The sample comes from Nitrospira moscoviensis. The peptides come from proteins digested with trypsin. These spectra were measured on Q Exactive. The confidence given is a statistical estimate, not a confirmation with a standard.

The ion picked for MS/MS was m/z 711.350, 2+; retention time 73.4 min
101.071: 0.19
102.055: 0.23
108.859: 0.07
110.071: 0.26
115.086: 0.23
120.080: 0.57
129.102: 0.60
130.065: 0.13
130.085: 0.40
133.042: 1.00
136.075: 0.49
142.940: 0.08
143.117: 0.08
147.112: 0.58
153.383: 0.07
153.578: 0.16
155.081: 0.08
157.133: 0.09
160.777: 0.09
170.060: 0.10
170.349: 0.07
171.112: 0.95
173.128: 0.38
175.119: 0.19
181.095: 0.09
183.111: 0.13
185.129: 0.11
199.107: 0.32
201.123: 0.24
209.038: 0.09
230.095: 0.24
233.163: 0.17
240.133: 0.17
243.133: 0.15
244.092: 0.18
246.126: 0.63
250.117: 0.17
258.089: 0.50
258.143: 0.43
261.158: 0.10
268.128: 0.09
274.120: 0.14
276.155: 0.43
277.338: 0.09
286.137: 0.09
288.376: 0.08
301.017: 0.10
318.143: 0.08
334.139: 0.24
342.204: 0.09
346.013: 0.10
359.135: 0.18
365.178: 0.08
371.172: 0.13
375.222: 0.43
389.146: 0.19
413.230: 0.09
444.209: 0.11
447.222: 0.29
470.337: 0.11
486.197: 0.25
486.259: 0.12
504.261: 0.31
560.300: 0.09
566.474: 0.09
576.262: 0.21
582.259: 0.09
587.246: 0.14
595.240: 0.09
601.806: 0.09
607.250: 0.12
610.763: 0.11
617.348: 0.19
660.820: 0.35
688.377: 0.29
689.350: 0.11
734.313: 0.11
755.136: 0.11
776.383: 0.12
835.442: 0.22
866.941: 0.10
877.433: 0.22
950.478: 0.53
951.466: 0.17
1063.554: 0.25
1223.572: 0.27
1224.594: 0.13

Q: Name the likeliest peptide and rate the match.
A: TPC(+57.02)LDFALEVEK (0.99)

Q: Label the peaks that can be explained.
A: 102.055 imm(E) | 120.080 imm(F) | 129.102 y1-H2O | 130.085 y1-NH3 | 133.042 imm(C(cam)) | 147.112 y1 | 171.112 a2 | 181.095 b2-H2O | 199.107 b2 | 258.143 y2-H2O | 276.155 y2 | 334.139 int. DFA | 359.135 b3 | 371.172 int. PC(+57.02)L | 375.222 y3 | 389.146 int. C(+57.02)LD | 447.222 int. LDFA | 486.197 int. PC(+57.02)LD | 486.259 y4-H2O | 504.261 y4 | 587.246 b5 | 617.348 y5 | 660.820 y11 2+ | 688.377 y6 | 734.313 b6 | 835.442 y7 | 950.478 y8 | 1063.554 y9 | 1223.572 y10

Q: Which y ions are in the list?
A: y1, y2, y3, y4, y5, y6, y7, y8, y9, y10 and y11.

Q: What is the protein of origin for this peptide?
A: ATP citrate lyase, alpha subunit (aclA, A0A0K2G940), residues 516 to 527.

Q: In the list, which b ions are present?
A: b2, b3, b5 and b6.

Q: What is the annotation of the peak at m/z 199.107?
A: mz=199.107; ion=b2; description=the first 2 residues (TP), charge 1+